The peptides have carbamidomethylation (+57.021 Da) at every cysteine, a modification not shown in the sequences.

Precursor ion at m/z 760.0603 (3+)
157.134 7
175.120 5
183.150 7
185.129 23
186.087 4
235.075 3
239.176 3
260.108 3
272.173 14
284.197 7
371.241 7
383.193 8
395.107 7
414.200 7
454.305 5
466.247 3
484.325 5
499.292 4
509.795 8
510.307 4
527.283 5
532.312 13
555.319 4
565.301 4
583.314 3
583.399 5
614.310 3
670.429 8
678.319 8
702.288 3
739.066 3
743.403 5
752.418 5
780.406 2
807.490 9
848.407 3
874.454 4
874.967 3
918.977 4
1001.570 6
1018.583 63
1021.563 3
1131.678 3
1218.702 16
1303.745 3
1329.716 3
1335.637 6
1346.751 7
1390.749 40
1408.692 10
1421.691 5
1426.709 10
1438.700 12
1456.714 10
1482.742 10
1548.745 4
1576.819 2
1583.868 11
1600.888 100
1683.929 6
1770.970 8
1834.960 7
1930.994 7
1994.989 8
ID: LAVCSM[Oxidation]PIGDSLPNHSVIVPR
Reliability: very strong
Lower-ranked matches: none close
Monoisotopic mass: 2277.1610 Da
Precursor error: -0.8 ppm
Neutral mass: 2277.159 Da
Order not fixed by the main ion series: L1-A2, G9-D10, P13-N14
Fragment annotation:
175.120 y(1)
272.173 y(2)
371.241 y(3)
484.325 y(4)
583.399 y(5)
670.429 y(6)
807.490 y(7)
1018.583 y(9)
509.795 y(9)++
1131.678 y(10)
1218.702 y(11)
1390.749 y(13)
752.418 y(14)++
1600.888 y(15)
874.454 y(16)++
1834.960 y(17)
1994.989 y(18)
185.129 b(2)
284.197 b(3)
848.407 b(16)++
1001.570 y(9)-NH3
1583.868 y(15)-NH3
1683.929 y(16)-CH4SO
1930.994 y(18)-CH4SO
157.134 a(2)
235.075 internal-SM[Oxidation]
260.108 internal-VC
383.193 internal-PIGD
395.107 internal-CSM[Oxidation]
583.314 internal-PIGDSL

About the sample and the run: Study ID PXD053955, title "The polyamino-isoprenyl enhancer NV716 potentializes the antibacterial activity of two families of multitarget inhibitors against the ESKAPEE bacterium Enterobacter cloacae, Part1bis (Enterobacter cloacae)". The sample was prepared from Enterobacter cloacae. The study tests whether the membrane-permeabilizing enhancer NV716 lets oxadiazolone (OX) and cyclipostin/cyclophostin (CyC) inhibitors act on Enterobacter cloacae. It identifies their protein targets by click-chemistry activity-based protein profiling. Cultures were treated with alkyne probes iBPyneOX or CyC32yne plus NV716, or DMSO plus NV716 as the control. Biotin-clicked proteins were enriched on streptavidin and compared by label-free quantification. Conditions of this sample: strain: ATCC 23355; material: cell lysate; extract: streptavidin enrichment of click-labelled proteins. Proteins were proteolysed with trypsin. MS used: Q Exactive Plus. Processing: isotope clusters collapsed and converted to charge 1; other peaks left as measured.